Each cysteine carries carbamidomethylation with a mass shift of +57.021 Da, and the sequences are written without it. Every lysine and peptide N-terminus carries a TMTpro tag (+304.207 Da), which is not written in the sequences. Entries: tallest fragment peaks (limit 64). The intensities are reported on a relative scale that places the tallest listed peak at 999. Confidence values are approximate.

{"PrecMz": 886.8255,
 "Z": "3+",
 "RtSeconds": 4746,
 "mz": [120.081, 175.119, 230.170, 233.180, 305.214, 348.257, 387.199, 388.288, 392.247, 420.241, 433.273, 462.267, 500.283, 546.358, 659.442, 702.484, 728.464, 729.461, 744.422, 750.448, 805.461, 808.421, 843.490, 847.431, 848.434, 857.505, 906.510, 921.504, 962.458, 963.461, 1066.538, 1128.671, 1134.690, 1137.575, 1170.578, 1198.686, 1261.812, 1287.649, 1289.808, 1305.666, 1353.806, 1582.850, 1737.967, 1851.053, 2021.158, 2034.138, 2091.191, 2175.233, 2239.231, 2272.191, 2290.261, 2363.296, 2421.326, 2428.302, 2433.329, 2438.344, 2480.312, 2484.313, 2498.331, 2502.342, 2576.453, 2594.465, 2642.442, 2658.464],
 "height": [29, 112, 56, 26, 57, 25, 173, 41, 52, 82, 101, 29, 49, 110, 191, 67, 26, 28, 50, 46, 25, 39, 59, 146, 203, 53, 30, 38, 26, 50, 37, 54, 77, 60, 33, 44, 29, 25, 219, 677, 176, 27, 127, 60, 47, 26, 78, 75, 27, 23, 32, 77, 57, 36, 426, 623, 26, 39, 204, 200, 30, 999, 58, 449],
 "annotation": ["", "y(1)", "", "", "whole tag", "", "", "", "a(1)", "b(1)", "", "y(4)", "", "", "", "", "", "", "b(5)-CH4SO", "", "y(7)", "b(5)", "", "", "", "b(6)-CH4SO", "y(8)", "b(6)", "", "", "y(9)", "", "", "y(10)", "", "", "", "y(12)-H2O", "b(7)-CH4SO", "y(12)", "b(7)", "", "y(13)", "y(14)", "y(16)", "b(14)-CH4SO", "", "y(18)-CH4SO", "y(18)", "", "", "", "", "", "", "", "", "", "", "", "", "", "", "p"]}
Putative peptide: DM[+15.9949]AGLLKPAACTMLVSSLR
How sure: very strong, 99%
Modified residues: oxidation on M2
Formula: C102[13C]14H202N26[15N]4O33S3
Calculated mass: 2657.4564 Da
Share of listed intensity explained: 36%
Cleavages seen: 11 of 18
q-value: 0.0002
Taxon: Rattus norvegicus

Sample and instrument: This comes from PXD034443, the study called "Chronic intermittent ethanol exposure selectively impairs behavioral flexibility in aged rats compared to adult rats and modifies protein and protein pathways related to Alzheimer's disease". The sample material stems from Rattus norvegicus. Recorded for this sample: material: hippocampus; time: young adult (8 weeks old at start); tmt mix: ethanol gavage and water gavage rats; fraction: 16. The proteins were cleaved with trypsin. Acquired on Q Exactive HF.